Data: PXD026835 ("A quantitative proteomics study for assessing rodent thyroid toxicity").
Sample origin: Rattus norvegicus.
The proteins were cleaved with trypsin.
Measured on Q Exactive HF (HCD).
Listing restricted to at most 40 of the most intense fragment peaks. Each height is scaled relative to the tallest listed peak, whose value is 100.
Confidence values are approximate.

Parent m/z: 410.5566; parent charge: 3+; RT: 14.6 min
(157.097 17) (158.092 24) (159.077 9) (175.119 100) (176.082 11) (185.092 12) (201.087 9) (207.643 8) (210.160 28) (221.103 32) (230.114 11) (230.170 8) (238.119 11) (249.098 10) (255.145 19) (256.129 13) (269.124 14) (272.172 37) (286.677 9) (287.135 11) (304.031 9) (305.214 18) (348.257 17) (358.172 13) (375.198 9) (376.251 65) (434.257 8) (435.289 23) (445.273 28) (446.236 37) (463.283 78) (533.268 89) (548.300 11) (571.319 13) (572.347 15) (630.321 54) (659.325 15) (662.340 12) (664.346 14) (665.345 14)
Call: (+304.21)-ASHPSAAER
Probability correct: 99%
Modifications: a TMTpro tag on the N-terminus | Formula: C45[13C]7H85N15[15N]2O17 | Precursor mass error: -0.4 ppm | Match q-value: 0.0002 | From protein: Mannosyl-oligosaccharide glucosidase (Mogs, O88941) | Taxon: Rattus norvegicus | Neutral mass: 1228.648 Da | Residues the ladder does not order: A7-E8
Annotation:
ion	m/z
internal-PS-CO	157.097
y1-NH3	158.092
internal-SA	159.077
y1	175.119
internal-PS	185.092
internal-AE	201.087
internal-SAA	230.114
internal-PSA-H2O	238.119
internal-PSA	256.129
y2-NH3	287.135
cleaved tag	305.214
a1	348.257
y3-NH3	358.172
y3	375.198
b1	376.251
a2	435.289
b2-H2O	445.273
y4	446.236
b2	463.283
y5	533.268
a3	572.347
y6	630.321